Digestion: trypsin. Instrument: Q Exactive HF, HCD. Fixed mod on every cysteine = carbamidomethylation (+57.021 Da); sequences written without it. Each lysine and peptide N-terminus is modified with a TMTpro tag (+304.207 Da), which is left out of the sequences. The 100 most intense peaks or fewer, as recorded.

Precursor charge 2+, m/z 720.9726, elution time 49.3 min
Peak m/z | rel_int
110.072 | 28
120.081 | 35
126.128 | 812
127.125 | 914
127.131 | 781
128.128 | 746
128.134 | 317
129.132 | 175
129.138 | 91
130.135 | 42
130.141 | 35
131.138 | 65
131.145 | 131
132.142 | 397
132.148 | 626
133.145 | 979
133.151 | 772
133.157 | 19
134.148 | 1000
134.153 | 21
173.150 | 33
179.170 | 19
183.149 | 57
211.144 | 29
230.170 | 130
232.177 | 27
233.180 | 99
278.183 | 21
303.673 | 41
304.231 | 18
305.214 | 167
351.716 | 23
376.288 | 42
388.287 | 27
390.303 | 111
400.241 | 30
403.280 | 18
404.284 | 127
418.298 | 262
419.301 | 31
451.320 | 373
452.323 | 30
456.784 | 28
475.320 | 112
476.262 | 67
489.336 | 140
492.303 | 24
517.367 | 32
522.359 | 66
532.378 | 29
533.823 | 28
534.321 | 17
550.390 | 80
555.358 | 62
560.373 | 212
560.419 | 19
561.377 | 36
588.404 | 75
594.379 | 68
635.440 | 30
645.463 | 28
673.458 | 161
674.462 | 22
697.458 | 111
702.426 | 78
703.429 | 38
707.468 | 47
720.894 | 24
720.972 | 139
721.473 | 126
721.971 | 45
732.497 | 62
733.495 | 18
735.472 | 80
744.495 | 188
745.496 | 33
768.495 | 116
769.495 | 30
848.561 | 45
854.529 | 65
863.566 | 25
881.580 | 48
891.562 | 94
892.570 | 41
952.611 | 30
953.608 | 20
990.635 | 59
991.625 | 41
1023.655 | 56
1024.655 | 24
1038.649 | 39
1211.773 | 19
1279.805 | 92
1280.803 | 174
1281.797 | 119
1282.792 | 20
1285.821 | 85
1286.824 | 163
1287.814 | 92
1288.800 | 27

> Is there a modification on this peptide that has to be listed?
No modification to report.

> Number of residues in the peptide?
8 residues.

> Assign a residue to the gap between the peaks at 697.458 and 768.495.
With a residue mass of 71.037, alanine (A) matches the gap of 71.037.

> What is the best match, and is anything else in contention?
LAAIAFVK
Certainty: 99%
Other candidates: -

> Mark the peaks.
reporter = 134.15, reporter = 133.15, reporter = 127.13, reporter = 126.13, reporter = 127.13, reporter = 133.15, reporter = 128.13, reporter = 132.15, reporter = 132.14, y1 = 451.32, reporter = 128.13, b1 = 418.30, b3 = 560.37, b5 = 744.50, reporter = 129.13, cleaved tag = 305.21, b4 = 673.46, b2 = 489.34, p^2 = 720.97, reporter = 131.15, p^2 M+1 = 721.47, y4 = 768.50, a1 = 390.30, y3 = 697.46, b6 = 891.56, reporter = 129.14, y2 = 550.39, reporter = 131.14, b7 = 990.64, y7 = 1023.66, y5 = 881.58, p^2 M+2 = 721.97, reporter = 130.14, b6 M+1 = 892.57, b3 M+1 = 561.38, immonium F = 120.08, reporter = 130.14, b5 M+1 = 745.50, b1 M+1 = 419.30, y6 = 952.61, y1 M+1 = 452.32, y4 M+1 = 769.50, a3 = 532.38, a4 = 645.46, a6 = 863.57, y7 M+1 = 1024.66, b4 M+1 = 674.46, reporter = 134.15, y6 M+1 = 953.61, reporter = 133.16